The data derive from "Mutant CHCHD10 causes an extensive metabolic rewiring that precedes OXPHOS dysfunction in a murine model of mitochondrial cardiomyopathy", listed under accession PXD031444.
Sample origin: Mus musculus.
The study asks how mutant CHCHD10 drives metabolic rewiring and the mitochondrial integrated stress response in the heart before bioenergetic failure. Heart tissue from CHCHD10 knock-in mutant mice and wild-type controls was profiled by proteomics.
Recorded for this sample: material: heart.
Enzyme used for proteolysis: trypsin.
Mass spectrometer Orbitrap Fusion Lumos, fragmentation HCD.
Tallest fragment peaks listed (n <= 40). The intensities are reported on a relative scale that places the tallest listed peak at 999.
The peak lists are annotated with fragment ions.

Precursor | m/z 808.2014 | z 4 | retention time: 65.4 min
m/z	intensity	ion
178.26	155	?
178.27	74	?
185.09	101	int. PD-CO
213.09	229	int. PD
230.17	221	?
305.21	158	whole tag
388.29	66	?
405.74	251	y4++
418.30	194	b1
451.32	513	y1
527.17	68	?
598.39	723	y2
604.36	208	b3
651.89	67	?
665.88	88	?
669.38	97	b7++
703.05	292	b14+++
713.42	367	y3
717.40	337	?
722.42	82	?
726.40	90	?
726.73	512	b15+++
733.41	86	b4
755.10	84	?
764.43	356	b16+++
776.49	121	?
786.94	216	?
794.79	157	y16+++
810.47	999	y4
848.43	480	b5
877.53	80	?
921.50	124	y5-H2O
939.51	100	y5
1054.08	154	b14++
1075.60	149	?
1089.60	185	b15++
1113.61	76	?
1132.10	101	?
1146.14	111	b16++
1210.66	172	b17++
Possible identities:
1) (tmtpro)-IADEN(deam)GK(tmtpro)PRPAFSNALEPDFK(tmtpro) - confident
Mods: a TMTpro tag on the N-terminus, deamidation on N5, a TMTpro tag on K7 and a TMTpro tag on K21
Molecular formula: C127[13C]21H232N30[15N]6O43
Backbone bonds with an ion: 12 of 20
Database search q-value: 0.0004
Protein match: Dystroglycan 1 (Dag1, Q62165)
Residues: 679-699
Species: Mus musculus
Precursor neutral mass: 3228.776 Da